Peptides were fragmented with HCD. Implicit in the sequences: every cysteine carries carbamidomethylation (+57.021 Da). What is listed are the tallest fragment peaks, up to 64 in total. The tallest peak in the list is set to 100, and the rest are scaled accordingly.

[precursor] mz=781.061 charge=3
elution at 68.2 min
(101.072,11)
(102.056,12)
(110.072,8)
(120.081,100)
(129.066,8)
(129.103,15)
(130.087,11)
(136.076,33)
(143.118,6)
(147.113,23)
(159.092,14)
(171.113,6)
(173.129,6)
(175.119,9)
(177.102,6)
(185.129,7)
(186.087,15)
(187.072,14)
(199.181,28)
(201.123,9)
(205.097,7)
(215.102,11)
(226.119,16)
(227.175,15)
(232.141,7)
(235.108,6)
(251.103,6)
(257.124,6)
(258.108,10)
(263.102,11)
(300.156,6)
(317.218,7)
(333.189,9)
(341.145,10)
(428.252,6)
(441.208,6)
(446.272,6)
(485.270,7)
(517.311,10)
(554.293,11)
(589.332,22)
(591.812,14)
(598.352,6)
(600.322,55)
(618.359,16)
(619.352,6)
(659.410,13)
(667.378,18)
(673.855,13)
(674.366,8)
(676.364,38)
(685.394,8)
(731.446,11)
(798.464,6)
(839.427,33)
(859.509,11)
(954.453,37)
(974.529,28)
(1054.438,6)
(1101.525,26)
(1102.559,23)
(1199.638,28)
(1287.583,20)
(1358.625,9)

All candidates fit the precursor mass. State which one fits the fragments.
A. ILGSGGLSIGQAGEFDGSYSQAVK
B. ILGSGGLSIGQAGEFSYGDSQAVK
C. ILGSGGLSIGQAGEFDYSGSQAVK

Option: C; peptide: ILGSGGLSIGQAGEFDYSGSQAVK. Counting the matched b and y ions gives 13 for A, 12 for B and 15 for C.

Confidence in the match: 99%
Interpreted peaks:
147.113,y1
317.218,y3
589.332,y6
676.364,y7
839.427,y8
954.453,y9
1101.525,y10
1287.583,y12
1358.625,y13
227.175,b2
428.252,b5
485.270,b6
598.352,b7
685.394,b8
798.464,b9
129.103,y1-H2O
130.087,y1-NH3
667.378,b8-H2O
199.181,a2
129.066,int. AG
143.118,int. LG-CO
171.113,int. LG
173.129,int. LS-CO
186.087,int. GQ
187.072,int. GE
201.123,int. LS
235.108,int. FD-CO
251.103,int. YS
257.124,int. GQA
258.108,int. AGE
263.102,int. FD
101.072,imm(Q)
102.056,imm(E)
120.081,imm(F)
136.076,imm(Y)